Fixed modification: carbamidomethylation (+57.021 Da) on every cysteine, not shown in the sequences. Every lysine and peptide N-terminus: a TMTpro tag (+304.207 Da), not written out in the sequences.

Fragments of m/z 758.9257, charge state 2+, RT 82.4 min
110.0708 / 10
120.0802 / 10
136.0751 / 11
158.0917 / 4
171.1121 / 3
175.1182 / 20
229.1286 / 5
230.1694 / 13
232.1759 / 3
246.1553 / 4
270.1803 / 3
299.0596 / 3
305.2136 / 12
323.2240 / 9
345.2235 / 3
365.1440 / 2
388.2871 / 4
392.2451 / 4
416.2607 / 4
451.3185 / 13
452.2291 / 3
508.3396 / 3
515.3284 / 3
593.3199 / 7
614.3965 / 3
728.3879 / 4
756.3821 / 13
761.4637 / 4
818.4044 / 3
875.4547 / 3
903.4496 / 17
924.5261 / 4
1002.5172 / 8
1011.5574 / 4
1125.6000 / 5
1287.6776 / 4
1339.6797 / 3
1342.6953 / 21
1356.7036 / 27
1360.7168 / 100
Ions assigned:
y1 +R	175.1182
y2 +A	246.1553
y3 +V	345.2235
y4 +A	416.2607
y5 +V	515.3284
y6 +V	614.3965
y7 +F	761.4637
y8 +Y	924.5261
y9 +S	1011.5574
y10 +N	1125.6000
b1 +S	392.2451
b3 +NS	593.3199
b4 +Y	756.3821
b5 +F	903.4496
b6 +V	1002.5172
y1-NH3	158.0917
y2-NH3	229.1286
a4	728.3879
a5	875.4547
int. VVA	270.1803
int. NSY	365.1440
Imm-F	120.0802
Imm-Y	136.0751
whole tag	305.2136
Assignment: SNSYFVVAVAR
Match probability: 0.99
PTMs: only the fixed ones | Formula: C63[13C]7H110N16[15N]2O19 | Precursor error: -0.1 ppm | Explained intensity: 42% | Bond coverage: 10 of 10 | Neutral mass: 1515.837 Da

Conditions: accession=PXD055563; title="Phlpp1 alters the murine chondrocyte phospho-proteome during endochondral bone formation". The sample comes from Mus musculus. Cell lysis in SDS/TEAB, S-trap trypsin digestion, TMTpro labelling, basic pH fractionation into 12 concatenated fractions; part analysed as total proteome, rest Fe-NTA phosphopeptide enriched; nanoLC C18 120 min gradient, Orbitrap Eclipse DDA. The sample: material: chondrocytes; extract: total protein (unenriched); fraction: 12. Cleavage enzyme: trypsin.